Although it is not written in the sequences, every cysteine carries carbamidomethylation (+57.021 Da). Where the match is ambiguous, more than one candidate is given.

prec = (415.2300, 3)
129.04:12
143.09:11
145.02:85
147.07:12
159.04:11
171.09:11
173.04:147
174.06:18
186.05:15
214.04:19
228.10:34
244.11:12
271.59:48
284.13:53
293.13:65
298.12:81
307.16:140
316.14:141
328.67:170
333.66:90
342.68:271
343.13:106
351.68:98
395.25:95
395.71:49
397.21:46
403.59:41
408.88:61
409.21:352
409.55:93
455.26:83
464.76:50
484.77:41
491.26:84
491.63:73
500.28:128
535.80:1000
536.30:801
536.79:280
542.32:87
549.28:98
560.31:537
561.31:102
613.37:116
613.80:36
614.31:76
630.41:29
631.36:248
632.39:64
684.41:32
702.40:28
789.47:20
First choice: QRAVSAAGQVEK (secure, 99%)
Formula: C51H90N18O18
Calculated monoisotopic mass: 1242.6680 Da
Mass error: +0.1 ppm
Matched intensity: 42%
Bond coverage: 5 of 11
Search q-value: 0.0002
Neutral mass: 1242.668 Da
Residues the ladder does not order: Q1-V4, G8-V10, E11-K12
Assignments: y5 = 560.31 | p-H2O 3+ = 409.21 | b7 2+ or y7-H2O 2+ = 342.68 | y6 = 631.36 | y6 2+ = 316.14 | b6 2+ or y6-H2O 2+ = 307.16 | b6 = 613.37 | y5 iso1 = 561.31 | y7 2+ = 351.68 | b11 2+ or y11-H2O 2+ = 549.28 | y8 2+ = 395.25 | b7-H2O 2+ = 333.66 | b5 = 542.32 | b4 = 455.26 | y6 iso1 = 632.39 | b10 2+ = 484.77 | b4 2+ = 228.10 | b7 = 684.41 | y7 = 702.40 | y8 = 789.47

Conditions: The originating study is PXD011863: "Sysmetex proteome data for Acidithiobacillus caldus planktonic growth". The material is from Acidithiobacillus caldus. Sample details: material: planktonic cells. The protease here was trypsin. The data come from LTQ Orbitrap Elite. MS2 resolution: low (0.5 m/z tolerance).